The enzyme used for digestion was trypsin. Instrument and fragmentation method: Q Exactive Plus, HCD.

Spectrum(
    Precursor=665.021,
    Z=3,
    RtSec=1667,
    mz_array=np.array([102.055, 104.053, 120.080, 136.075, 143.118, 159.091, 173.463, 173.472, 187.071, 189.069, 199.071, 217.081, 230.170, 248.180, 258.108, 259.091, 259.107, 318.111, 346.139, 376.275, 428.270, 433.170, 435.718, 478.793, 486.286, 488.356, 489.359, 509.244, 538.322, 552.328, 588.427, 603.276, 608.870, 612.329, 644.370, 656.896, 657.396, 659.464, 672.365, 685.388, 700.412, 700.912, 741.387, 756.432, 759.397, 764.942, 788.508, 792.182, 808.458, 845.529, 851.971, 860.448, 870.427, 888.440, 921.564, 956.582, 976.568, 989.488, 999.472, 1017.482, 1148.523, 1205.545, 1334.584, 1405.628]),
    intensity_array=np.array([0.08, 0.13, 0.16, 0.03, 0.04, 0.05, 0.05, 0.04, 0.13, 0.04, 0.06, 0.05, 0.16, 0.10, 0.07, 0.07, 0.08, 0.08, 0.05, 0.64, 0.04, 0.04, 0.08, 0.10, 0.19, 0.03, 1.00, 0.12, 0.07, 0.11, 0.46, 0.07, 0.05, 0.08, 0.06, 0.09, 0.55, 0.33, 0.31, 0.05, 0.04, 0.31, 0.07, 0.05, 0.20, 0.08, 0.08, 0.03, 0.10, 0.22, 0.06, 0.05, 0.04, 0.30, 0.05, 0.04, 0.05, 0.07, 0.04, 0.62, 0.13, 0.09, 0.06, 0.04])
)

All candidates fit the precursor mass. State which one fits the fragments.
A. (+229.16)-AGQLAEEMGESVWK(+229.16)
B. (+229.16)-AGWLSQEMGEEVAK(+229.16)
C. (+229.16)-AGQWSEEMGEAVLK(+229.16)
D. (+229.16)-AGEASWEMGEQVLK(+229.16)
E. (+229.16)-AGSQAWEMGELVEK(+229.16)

(+229.16)-AGQWSEEMGEAVLK(+229.16), candidate C.

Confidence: 0.99
Peaks accounted for: 489.359 is y2, 376.275 is y1, 1017.482 is b7, 588.427 is y3, 659.464 is y4, 672.365 is b4, 888.440 is b6, 845.529 is y6, 759.397 is b5, 486.286 is b3, 230.170 is whole tag, 187.071 is internal GE, 1148.523 is b8, 104.053 is imm(M), 1205.545 is b9, 102.055 is imm(E), 788.508 is y5, 318.111 is internal EMG, 258.108 is internal GEA, 741.387 is b5-H2O, 259.091 is internal EE, 989.488 is a7, 1334.584 is b10, 199.071 is internal SE-H2O, 644.370 is a4, 159.091 is imm(W), 860.448 is a6, 976.568 is y7, 217.081 is internal SE, 1405.628 is b11, 189.069 is internal MG, 870.427 is b6-H2O, 999.472 is b7-H2O